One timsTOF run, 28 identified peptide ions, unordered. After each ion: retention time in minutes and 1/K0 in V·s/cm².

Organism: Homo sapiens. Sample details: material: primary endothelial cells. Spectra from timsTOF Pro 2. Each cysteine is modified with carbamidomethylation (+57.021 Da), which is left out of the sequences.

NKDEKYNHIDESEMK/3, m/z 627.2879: 8.3 min, 1/K0 0.864
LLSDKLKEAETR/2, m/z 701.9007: 14.6 min, 1/K0 1.031
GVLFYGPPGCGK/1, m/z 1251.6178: 31.2 min, 1/K0 1.530
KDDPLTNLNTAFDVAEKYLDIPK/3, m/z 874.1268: 61.2 min, 1/K0 1.086
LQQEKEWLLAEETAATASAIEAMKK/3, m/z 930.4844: 53.7 min, 1/K0 1.176
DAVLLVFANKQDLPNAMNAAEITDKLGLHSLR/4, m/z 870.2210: 59.1 min, 1/K0 1.099
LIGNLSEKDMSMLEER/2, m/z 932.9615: 37.0 min, 1/K0 1.139
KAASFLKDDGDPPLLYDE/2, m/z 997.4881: 38.8 min, 1/K0 1.149
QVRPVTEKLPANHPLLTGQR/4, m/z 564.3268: 19.2 min, 1/K0 0.916
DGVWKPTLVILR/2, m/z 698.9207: 48.9 min, 1/K0 1.005
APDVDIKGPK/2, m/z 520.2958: 12.2 min, 1/K0 0.857
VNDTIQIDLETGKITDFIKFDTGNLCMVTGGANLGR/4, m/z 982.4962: 60.5 min, 1/K0 1.147
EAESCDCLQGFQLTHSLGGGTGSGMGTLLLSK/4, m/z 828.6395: 52.2 min, 1/K0 1.056
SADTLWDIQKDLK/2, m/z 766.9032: 40.4 min, 1/K0 1.074
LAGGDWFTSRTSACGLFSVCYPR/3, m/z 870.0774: 46.6 min, 1/K0 1.048
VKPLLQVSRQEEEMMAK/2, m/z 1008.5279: 27.0 min, 1/K0 1.251
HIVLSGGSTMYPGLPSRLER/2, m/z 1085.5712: 34.1 min, 1/K0 1.249
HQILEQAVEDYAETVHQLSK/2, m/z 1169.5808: 50.9 min, 1/K0 1.305
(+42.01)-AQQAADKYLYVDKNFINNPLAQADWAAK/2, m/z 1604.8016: 54.6 min, 1/K0 1.505
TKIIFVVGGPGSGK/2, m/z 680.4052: 29.3 min, 1/K0 0.967
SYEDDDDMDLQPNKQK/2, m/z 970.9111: 14.3 min, 1/K0 1.109
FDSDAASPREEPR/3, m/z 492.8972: 9.1 min, 1/K0 0.825
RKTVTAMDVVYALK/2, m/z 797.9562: 34.1 min, 1/K0 1.056
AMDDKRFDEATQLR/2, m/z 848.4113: 17.1 min, 1/K0 1.063
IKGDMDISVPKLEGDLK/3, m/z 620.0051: 36.0 min, 1/K0 0.917
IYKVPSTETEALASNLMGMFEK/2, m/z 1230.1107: 59.7 min, 1/K0 1.317
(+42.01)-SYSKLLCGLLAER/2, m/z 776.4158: 53.8 min, 1/K0 1.052
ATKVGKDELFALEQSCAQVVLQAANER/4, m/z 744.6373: 50.2 min, 1/K0 0.967